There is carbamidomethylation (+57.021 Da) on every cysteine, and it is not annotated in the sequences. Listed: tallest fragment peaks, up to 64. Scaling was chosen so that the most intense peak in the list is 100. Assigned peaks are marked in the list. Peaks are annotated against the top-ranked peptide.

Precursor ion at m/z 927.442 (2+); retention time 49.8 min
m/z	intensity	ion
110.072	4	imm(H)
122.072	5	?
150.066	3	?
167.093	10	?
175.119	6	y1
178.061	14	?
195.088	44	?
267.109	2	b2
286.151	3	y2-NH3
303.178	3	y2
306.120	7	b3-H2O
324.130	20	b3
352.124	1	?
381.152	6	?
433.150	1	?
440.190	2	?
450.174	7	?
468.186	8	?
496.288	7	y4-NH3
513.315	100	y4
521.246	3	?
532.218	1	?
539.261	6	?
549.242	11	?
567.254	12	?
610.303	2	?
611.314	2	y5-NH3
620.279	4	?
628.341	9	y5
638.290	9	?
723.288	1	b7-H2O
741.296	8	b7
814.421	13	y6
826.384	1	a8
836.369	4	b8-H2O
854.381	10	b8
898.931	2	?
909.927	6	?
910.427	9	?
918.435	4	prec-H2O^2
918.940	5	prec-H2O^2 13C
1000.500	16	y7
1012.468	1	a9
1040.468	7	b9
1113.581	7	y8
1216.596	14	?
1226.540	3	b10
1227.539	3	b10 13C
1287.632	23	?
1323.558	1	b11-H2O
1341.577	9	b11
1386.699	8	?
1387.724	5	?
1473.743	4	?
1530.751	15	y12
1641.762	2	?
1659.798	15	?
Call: HEGSVACLWWDPIQR
ID confidence: 99%
Molecular formula: C83H120N24O23S; Calculated monoisotopic mass: 1852.8679 Da; Source protein: WD repeat and FYVE domain-containing protein 1 (WDFY1, Q8IWB7); Order not shown by the fragments: H1-E2, S4-C7, P12-I13

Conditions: Biological source: Homo sapiens. Fragmentation was carried out by HCD.